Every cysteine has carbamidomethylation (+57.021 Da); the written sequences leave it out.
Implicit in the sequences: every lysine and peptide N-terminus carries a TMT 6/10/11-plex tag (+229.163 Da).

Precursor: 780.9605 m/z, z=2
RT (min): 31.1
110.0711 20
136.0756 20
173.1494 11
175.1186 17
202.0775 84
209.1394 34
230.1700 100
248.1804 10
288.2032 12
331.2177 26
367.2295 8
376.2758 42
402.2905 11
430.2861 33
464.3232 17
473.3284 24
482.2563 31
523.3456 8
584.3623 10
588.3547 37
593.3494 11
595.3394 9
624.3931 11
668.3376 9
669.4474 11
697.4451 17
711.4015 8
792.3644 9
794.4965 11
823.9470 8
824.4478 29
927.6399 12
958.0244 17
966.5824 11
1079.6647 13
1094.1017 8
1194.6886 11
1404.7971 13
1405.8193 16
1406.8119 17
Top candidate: HDITAGLTFK, probability 0.99
Mods: only the fixed ones; Formula: C66[13C]8H119N15[15N]2O19; Calculated mass: 1559.9077 Da; Cleavages seen: 8 of 9; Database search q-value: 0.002; Measured neutral mass: 1559.906 Da; Residues whose order the peaks leave open: T4-A5
Assignments:
110.0711 20 Imm-H
136.0756 20 ?
173.1494 11 ?
175.1186 17 ?
202.0775 84 ?
209.1394 34 ?
230.1700 100 intact tag
248.1804 10 ?
288.2032 12 ?
331.2177 26 ?
367.2295 8 b1
376.2758 42 y1
402.2905 11 ?
430.2861 33 ?
464.3232 17 ?
473.3284 24 ?
482.2563 31 b2
523.3456 8 y2
584.3623 10 ?
588.3547 37 ?
593.3494 11 ?
595.3394 9 b3
624.3931 11 y3
668.3376 9 ?
669.4474 11 ?
697.4451 17 ?
711.4015 8 ?
792.3644 9 ?
794.4965 11 y5
823.9470 8 ?
824.4478 29 b6
927.6399 12 ?
958.0244 17 ?
966.5824 11 y7
1079.6647 13 y8
1094.1017 8 ?
1194.6886 11 y9
1404.7971 13 ?
1405.8193 16 ?
1406.8119 17 ?

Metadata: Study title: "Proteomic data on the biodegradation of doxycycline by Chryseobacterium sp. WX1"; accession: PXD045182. Organism: Chryseobacterium sp. P567. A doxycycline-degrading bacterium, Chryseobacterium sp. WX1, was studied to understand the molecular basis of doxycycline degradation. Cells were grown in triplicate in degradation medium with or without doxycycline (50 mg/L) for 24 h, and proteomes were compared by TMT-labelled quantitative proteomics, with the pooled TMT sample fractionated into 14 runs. Sample details: strain: WX1; material: cells; time: 24 h; medium: doxycycline degradation medium. Proteins were subjected to digestion with trypsin. The mass spectrometer used was Orbitrap Exploris 480, with HCD as the fragmentation method.